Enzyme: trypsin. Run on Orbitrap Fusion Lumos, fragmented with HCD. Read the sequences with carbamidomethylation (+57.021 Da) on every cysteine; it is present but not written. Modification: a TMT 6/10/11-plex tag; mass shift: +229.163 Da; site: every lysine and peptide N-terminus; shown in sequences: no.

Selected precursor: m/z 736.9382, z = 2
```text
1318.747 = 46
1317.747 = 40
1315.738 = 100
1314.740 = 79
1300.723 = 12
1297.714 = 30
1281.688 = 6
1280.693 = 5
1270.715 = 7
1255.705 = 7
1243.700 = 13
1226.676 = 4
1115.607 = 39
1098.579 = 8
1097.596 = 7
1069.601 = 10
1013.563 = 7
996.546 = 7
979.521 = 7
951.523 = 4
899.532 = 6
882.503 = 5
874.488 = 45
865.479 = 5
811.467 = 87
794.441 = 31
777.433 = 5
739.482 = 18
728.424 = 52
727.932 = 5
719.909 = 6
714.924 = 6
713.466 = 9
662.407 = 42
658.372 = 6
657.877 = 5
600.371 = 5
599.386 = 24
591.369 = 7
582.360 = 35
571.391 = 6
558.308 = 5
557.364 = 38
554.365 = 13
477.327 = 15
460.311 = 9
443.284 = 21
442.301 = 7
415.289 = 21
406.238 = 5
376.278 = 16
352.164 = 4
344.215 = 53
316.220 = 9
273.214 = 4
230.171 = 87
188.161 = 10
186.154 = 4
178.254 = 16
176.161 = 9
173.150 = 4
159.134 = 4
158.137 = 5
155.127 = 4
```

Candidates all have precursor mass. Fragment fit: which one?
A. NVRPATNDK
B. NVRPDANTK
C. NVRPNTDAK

B
Matching the b and y ions to the spectrum gives 7 for A, 14 for B and 7 for C.

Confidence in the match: very high, 99%
Annotation:
mz,ion
230.17,tag ion
811.47,b5
344.22,b1
728.42,prec-17(2+)
874.49,y6
662.41,y4
582.36,b3-17
794.44,b5-17
599.39,b3
415.29,a2
443.28,b2
376.28,y1
477.33,y2
1069.60,a8
316.22,a1
979.52,b7-17
996.55,b7
591.37,y3
1097.60,b8
1013.56,y7-17
571.39,a3
865.48,b6-17
727.93,prec-18(2+)
406.24,b5(2+)
777.43,y5
882.50,b6